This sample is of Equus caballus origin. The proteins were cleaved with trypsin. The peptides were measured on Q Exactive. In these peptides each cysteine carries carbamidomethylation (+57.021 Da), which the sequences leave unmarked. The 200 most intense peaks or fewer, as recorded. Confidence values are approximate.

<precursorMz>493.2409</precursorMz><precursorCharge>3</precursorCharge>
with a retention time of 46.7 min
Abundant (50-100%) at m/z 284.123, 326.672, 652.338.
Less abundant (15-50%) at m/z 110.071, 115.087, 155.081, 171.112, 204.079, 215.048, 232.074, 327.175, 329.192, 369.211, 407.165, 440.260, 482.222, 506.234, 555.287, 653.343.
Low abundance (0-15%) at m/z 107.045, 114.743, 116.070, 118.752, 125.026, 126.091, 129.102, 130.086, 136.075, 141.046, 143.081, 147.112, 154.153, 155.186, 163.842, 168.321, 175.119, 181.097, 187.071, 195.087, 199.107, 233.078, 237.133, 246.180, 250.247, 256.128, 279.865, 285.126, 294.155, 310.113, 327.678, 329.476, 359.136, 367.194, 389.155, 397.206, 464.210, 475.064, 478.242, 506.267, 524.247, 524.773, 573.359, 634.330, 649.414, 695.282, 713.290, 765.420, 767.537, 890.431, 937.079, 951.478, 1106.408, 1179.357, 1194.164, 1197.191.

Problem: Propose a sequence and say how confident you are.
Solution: ACPTPGEIPN(deam)GHVK (confidence 99%)

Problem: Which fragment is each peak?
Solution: 147.112 [y1 +K], 246.180 [y2 +V], 440.260 [y4 +GH], 555.287 [y5 +N(deam)], 652.338 [y6 +P], 326.672 [y6++], 765.420 [y7 +I], 951.478 [y9 +GE], 524.773 [y10++ +P], 232.074 [b2 +AC], 713.290 [b7], 129.102 [y1-H2O], 130.086 [y1-NH3], 695.282 [b7-H2O], 204.079 [a2], 256.128 [TPG internal], 284.123 [PGE internal], 294.155 [GHV internal], 310.113 [N(deam)GH internal], 359.136 [CPT internal], 397.206 [PGEI internal], 407.165 [PN(deam)GH internal], 482.222 [PTPGE internal], 506.234 [PN(deam)GHV internal], 110.071 [immonium H], 233.078 [b2 isotope], 285.126 [PGE internal isotope], 327.175 [y6++ isotope], 327.678 [y6++ 2nd isotope], 653.343 [y6 isotope]

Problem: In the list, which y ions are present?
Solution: y1, y2, y4, y5, y6, y7, y9 and y10.

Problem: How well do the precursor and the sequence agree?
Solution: The mass error is -1.5 ppm, as the calculated m/z is 493.2416.

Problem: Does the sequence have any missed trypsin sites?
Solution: No.

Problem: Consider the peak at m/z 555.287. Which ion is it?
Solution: The m/z 555.287 peak is y5, meaning the last 5 residues (NGHVK), charge 1+.